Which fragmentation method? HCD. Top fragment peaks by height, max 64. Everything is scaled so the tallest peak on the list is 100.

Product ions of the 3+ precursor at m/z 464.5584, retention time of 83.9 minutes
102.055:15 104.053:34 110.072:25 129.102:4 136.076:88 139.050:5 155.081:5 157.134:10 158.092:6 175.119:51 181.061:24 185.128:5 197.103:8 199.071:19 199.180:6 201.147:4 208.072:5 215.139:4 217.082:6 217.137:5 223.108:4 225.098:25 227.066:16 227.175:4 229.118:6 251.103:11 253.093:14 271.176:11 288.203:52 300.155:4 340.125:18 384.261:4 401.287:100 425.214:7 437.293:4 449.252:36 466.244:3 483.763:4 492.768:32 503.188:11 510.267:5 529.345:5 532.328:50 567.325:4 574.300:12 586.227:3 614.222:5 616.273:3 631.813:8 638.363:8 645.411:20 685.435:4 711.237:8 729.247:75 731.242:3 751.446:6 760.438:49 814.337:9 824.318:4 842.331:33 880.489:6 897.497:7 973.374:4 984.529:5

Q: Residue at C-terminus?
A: Arginine, symbol R.

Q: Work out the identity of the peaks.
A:
y(3)	401.287
imm Y	136.076
b(6)-H2O	729.247
y(2)	288.203
y(1)	175.119
y(4)	532.328
y(6)	760.438
y(7)²⁺	449.252
imm M	104.053
b(7)-H2O	842.331
y(8)²⁺	492.768
int SH	225.098
imm H	110.072
y(5)	645.411
int SHD	340.125
b(2)-H2O	227.066
a(1)	102.055
int HD	253.093
y(9)²⁺	574.300
y(2)-NH3	271.176
int YS	251.103
int DYSH	503.188
int SH-CO	197.103
y(10)²⁺	631.813
y(7)	897.497
a(2)	217.082
y(1)-NH3	158.092
int LL-CO	199.180
int DL	229.118
b(5)-H2O	614.222
y(8)	984.529
b(8)-H2O	973.374
int YS-CO	223.108
int LL	227.175
y(3)²⁺	201.147
y(8)-H2O²⁺	483.763
y(3)-NH3	384.261

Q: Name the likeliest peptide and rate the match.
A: EDYSHDLMLLR (confidence 0.99)

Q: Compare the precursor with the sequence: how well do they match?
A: A theoretical m/z of 464.5590 puts the error at -1.2 ppm.

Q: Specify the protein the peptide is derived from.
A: Kallikrein-1 (KLK1, P06870), residues 115 to 125.

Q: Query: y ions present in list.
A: y1, y2, y3, y4, y5, y6, y7, y8, y9 and y10.

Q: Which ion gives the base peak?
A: Identity of m/z 401.287: y(3) - the last 3 residues (LLR), charge 1+.